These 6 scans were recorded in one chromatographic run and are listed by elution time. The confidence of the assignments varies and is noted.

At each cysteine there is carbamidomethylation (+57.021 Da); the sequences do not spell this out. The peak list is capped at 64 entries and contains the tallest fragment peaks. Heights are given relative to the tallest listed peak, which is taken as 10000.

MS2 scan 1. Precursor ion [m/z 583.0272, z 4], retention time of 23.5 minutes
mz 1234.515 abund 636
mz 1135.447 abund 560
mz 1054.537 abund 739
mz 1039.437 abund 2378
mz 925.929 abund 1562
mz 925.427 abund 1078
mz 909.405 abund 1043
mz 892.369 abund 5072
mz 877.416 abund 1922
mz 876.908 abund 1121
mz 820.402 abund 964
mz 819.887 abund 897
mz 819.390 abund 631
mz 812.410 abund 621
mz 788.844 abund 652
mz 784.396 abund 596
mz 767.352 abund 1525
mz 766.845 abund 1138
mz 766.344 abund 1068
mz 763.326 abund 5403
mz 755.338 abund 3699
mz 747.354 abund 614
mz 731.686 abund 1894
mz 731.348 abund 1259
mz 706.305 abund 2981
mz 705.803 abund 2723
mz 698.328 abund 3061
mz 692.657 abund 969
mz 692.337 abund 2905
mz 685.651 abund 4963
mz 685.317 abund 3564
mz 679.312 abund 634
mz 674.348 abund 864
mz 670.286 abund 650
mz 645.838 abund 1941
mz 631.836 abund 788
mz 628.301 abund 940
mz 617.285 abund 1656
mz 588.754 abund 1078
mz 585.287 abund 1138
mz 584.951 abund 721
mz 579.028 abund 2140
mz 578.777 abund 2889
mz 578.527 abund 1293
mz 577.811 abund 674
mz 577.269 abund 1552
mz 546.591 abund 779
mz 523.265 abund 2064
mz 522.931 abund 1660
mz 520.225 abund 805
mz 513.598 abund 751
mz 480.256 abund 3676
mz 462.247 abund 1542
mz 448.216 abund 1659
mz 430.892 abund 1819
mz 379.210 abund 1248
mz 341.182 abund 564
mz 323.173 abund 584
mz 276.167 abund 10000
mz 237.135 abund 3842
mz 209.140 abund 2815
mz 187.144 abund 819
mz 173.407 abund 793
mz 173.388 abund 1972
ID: HVAATPDKVAYHFEGEEGDTR (confidence 0.99)
Marked peaks:
mz 1234.515 abund 636 <?>
mz 1135.447 abund 560 <?>
mz 1054.537 abund 739 <?>
mz 1039.437 abund 2378 <y9>
mz 925.929 abund 1562 <y16^2 M+1>
mz 925.427 abund 1078 <y16^2>
mz 909.405 abund 1043 <?>
mz 892.369 abund 5072 <y8>
mz 877.416 abund 1922 <?>
mz 876.908 abund 1121 <?>
mz 820.402 abund 964 <?>
mz 819.887 abund 897 <y14^2 M+1>
mz 819.390 abund 631 <y14^2>
mz 812.410 abund 621 <b15^2>
mz 788.844 abund 652 <?>
mz 784.396 abund 596 <?>
mz 767.352 abund 1525 <?>
mz 766.845 abund 1138 <?>
mz 766.344 abund 1068 <?>
mz 763.326 abund 5403 <y7>
mz 755.338 abund 3699 <y13^2>
mz 747.354 abund 614 <?>
mz 731.686 abund 1894 <y20^3 M+1>
mz 731.348 abund 1259 <y20^3>
mz 706.305 abund 2981 <y6>
mz 705.803 abund 2723 <y12^2>
mz 698.328 abund 3061 <y19^3>
mz 692.657 abund 969 <?>
mz 692.337 abund 2905 <b7>
mz 685.651 abund 4963 <b19^3 M+1>
mz 685.317 abund 3564 <b19^3>
mz 679.312 abund 634 <?>
mz 674.348 abund 864 <?>
mz 670.286 abund 650 <y11^2>
mz 645.838 abund 1941 <b12^2>
mz 631.836 abund 788 <?>
mz 628.301 abund 940 <?>
mz 617.285 abund 1656 <y16^3>
mz 588.754 abund 1078 <y10^2>
mz 585.287 abund 1138 <b16^3 M+1>
mz 584.951 abund 721 <b16^3>
mz 579.028 abund 2140 <parent-NH3^4 M+1>
mz 578.777 abund 2889 <parent-NH3^4>
mz 578.527 abund 1293 <parent-H2O^4>
mz 577.811 abund 674 <?>
mz 577.269 abund 1552 <?>
mz 546.591 abund 779 <y14^3>
mz 523.265 abund 2064 <b14^3 M+1>
mz 522.931 abund 1660 <b14^3>
mz 520.225 abund 805 <y9^2>
mz 513.598 abund 751 <?>
mz 480.256 abund 3676 <b5>
mz 462.247 abund 1542 <b5-H2O>
mz 448.216 abund 1659 <y4>
mz 430.892 abund 1819 <b12^3>
mz 379.210 abund 1248 <b4>
mz 341.182 abund 564 <internal-PDK>
mz 323.173 abund 584 <?>
mz 276.167 abund 10000 <y2>
mz 237.135 abund 3842 <b2>
mz 209.140 abund 2815 <a2>
mz 187.144 abund 819 <?>
mz 173.407 abund 793 <?>
mz 173.388 abund 1972 <?>

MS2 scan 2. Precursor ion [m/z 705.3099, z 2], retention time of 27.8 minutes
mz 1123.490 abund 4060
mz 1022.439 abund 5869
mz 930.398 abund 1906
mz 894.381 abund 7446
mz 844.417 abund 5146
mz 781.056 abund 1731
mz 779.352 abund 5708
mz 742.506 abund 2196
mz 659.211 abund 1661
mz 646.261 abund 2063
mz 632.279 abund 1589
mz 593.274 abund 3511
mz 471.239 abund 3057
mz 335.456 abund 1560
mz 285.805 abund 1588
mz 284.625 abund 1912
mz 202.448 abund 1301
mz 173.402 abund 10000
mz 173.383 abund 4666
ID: AGGTTQDWADTMR (confidence 0.90)
Marked peaks:
mz 1123.490 abund 4060 <y9>
mz 1022.439 abund 5869 <y8>
mz 930.398 abund 1906 <?>
mz 894.381 abund 7446 <y7>
mz 844.417 abund 5146 <?>
mz 781.056 abund 1731 <?>
mz 779.352 abund 5708 <y6>
mz 742.506 abund 2196 <?>
mz 659.211 abund 1661 <?>
mz 646.261 abund 2063 <?>
mz 632.279 abund 1589 <y11-H2O^2>
mz 593.274 abund 3511 <y5>
mz 471.239 abund 3057 <?>
mz 335.456 abund 1560 <?>
mz 285.805 abund 1588 <?>
mz 284.625 abund 1912 <?>
mz 202.448 abund 1301 <?>
mz 173.402 abund 10000 <?>
mz 173.383 abund 4666 <?>

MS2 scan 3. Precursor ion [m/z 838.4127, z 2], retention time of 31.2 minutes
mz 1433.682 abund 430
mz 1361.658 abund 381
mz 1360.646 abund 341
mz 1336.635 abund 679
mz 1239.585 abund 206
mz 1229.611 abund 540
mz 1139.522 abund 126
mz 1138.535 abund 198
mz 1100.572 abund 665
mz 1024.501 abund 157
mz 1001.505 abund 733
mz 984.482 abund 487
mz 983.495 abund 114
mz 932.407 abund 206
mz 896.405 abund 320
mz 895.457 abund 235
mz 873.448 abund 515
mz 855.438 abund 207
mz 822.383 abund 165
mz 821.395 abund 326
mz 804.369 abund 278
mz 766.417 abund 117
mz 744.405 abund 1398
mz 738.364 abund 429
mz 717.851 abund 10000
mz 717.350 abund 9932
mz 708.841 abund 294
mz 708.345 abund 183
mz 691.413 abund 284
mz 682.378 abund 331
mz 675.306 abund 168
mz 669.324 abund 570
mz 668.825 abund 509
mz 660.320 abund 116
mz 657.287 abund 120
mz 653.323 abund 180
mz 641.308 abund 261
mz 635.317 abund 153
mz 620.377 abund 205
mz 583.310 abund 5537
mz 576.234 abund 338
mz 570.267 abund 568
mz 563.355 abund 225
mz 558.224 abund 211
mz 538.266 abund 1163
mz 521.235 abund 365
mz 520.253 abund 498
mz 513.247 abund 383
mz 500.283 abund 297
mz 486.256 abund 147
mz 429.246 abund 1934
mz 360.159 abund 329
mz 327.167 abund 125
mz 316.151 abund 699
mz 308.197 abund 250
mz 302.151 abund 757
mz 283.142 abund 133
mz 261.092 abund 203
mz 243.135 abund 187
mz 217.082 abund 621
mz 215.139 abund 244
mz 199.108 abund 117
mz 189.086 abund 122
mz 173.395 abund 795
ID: LEPPTNEELDVTYR (confidence 0.99)
Marked peaks:
mz 1433.682 abund 430 <y12>
mz 1361.658 abund 381 <?>
mz 1360.646 abund 341 <?>
mz 1336.635 abund 679 <y11>
mz 1239.585 abund 206 <y10>
mz 1229.611 abund 540 <?>
mz 1139.522 abund 126 <?>
mz 1138.535 abund 198 <b10>
mz 1100.572 abund 665 <?>
mz 1024.501 abund 157 <y8>
mz 1001.505 abund 733 <?>
mz 984.482 abund 487 <?>
mz 983.495 abund 114 <?>
mz 932.407 abund 206 <?>
mz 896.405 abund 320 <?>
mz 895.457 abund 235 <y7>
mz 873.448 abund 515 <?>
mz 855.438 abund 207 <?>
mz 822.383 abund 165 <?>
mz 821.395 abund 326 <?>
mz 804.369 abund 278 <?>
mz 766.417 abund 117 <y6>
mz 744.405 abund 1398 <?>
mz 738.364 abund 429 <?>
mz 717.851 abund 10000 <y12^2 M+1>
mz 717.350 abund 9932 <y12^2>
mz 708.841 abund 294 <y12-NH3^2>
mz 708.345 abund 183 <y12-H2O^2>
mz 691.413 abund 284 <?>
mz 682.378 abund 331 <?>
mz 675.306 abund 168 <?>
mz 669.324 abund 570 <y11^2 M+1>
mz 668.825 abund 509 <y11^2>
mz 660.320 abund 116 <y11-NH3^2>
mz 657.287 abund 120 <?>
mz 653.323 abund 180 <y5>
mz 641.308 abund 261 <?>
mz 635.317 abund 153 <y5-H2O>
mz 620.377 abund 205 <?>
mz 583.310 abund 5537 <?>
mz 576.234 abund 338 <?>
mz 570.267 abund 568 <?>
mz 563.355 abund 225 <?>
mz 558.224 abund 211 <?>
mz 538.266 abund 1163 <?>
mz 521.235 abund 365 <?>
mz 520.253 abund 498 <?>
mz 513.247 abund 383 <?>
mz 500.283 abund 297 <?>
mz 486.256 abund 147 <?>
mz 429.246 abund 1934 <?>
mz 360.159 abund 329 <?>
mz 327.167 abund 125 <?>
mz 316.151 abund 699 <internal-DVT>
mz 308.197 abund 250 <?>
mz 302.151 abund 757 <?>
mz 283.142 abund 133 <?>
mz 261.092 abund 203 <?>
mz 243.135 abund 187 <b2>
mz 217.082 abund 621 <?>
mz 215.139 abund 244 <a2>
mz 199.108 abund 117 <?>
mz 189.086 abund 122 <?>
mz 173.395 abund 795 <?>

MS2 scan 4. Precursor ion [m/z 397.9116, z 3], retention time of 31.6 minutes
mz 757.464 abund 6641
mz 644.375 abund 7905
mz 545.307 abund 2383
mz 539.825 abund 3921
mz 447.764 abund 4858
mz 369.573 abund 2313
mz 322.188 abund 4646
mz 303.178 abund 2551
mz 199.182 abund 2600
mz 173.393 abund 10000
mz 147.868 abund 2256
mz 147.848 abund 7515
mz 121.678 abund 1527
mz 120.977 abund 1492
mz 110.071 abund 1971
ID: ILAHLVELAGR (confidence 0.99)
Marked peaks:
mz 757.464 abund 6641 <y7>
mz 644.375 abund 7905 <y6>
mz 545.307 abund 2383 <y5>
mz 539.825 abund 3921 <y10^2>
mz 447.764 abund 4858 <y8^2>
mz 369.573 abund 2313 <?>
mz 322.188 abund 4646 <internal-LAH>
mz 303.178 abund 2551 <y3>
mz 199.182 abund 2600 <a2>
mz 173.393 abund 10000 <?>
mz 147.868 abund 2256 <?>
mz 147.848 abund 7515 <?>
mz 121.678 abund 1527 <?>
mz 120.977 abund 1492 <?>
mz 110.071 abund 1971 <imm H>

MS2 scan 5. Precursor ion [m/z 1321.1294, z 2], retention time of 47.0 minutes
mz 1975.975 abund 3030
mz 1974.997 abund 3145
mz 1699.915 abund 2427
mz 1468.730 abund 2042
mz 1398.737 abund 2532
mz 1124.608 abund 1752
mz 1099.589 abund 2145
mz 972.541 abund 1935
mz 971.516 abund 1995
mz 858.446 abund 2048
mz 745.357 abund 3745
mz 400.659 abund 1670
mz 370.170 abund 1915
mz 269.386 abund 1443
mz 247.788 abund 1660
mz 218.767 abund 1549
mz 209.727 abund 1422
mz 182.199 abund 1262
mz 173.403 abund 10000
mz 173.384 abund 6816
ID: M(+15.99)FASDVGMSTTVDALQLLGGYGYTK (confidence 0.80); or MFASDVGM(+15.99)STTVDALQLLGGYGYTK (confidence 0.10)
Marked peaks, taking the likeliest candidate:
mz 1975.975 abund 3030 <?>
mz 1974.997 abund 3145 <y19>
mz 1699.915 abund 2427 <y16>
mz 1468.730 abund 2042 <?>
mz 1398.737 abund 2532 <y13>
mz 1124.608 abund 1752 <?>
mz 1099.589 abund 2145 <y10>
mz 972.541 abund 1935 <?>
mz 971.516 abund 1995 <y9>
mz 858.446 abund 2048 <y8>
mz 745.357 abund 3745 <y7>
mz 400.659 abund 1670 <?>
mz 370.170 abund 1915 <?>
mz 269.386 abund 1443 <?>
mz 247.788 abund 1660 <?>
mz 218.767 abund 1549 <?>
mz 209.727 abund 1422 <?>
mz 182.199 abund 1262 <?>
mz 173.403 abund 10000 <?>
mz 173.384 abund 6816 <?>

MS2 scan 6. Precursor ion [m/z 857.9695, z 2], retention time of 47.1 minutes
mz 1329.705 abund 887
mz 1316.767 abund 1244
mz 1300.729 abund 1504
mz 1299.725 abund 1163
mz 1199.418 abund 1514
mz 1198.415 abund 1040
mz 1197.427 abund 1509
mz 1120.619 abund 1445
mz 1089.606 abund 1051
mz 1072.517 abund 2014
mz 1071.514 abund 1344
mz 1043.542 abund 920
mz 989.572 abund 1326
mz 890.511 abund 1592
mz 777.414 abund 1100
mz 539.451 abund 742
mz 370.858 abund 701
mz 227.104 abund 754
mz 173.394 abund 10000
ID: LNNGPVMVLFLDINR (confidence 0.90)
Marked peaks:
mz 1329.705 abund 887 <?>
mz 1316.767 abund 1244 <?>
mz 1300.729 abund 1504 <y11-NH3 M+1>
mz 1299.725 abund 1163 <y11-NH3>
mz 1199.418 abund 1514 <?>
mz 1198.415 abund 1040 <?>
mz 1197.427 abund 1509 <?>
mz 1120.619 abund 1445 <y9>
mz 1089.606 abund 1051 <?>
mz 1072.517 abund 2014 <?>
mz 1071.514 abund 1344 <?>
mz 1043.542 abund 920 <?>
mz 989.572 abund 1326 <y8>
mz 890.511 abund 1592 <y7>
mz 777.414 abund 1100 <y6>
mz 539.451 abund 742 <?>
mz 370.858 abund 701 <?>
mz 227.104 abund 754 <?>
mz 173.394 abund 10000 <?>

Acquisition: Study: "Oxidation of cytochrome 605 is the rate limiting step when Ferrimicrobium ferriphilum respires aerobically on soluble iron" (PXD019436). The sample material stems from Ferrimicrobium acidiphilum DSM 19497. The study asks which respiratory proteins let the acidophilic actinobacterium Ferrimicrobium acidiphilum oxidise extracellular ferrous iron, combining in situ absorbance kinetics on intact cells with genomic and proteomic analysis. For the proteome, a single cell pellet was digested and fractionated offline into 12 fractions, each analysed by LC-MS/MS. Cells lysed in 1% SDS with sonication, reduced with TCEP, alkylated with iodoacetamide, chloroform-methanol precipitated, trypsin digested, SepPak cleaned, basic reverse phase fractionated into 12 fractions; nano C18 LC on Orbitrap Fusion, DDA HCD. Conditions of this sample: run type: fraction series; strain: DSM 19497; material: cells; fraction: basic reverse phase fraction 05. Proteolysis was carried out with trypsin. The measurements used Orbitrap Fusion as the mass spectrometer and HCD for fragmentation.